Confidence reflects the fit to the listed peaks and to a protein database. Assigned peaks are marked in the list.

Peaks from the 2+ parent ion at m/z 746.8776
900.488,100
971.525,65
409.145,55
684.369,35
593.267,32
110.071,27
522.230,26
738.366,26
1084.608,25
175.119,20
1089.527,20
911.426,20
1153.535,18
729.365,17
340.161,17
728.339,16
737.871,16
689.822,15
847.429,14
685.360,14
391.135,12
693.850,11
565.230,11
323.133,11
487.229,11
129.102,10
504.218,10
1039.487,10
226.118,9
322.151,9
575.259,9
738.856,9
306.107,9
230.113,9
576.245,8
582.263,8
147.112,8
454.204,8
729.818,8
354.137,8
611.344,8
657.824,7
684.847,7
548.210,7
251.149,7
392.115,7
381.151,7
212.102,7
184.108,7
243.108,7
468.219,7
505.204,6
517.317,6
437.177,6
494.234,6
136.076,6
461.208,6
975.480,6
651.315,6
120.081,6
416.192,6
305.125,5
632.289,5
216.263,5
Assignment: no peptide assigned
Precursor neutral mass: 1491.741 Da

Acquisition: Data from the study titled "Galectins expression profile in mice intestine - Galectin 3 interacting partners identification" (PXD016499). Species of origin: Mus musculus. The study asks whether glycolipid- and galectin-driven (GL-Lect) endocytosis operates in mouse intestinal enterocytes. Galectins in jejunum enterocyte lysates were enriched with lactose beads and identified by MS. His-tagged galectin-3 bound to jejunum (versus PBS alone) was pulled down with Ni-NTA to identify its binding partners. Sample details: strain: C57BL/6; material: jejunum enterocytes. The sample was digested using trypsin. Fragmentation technique: HCD.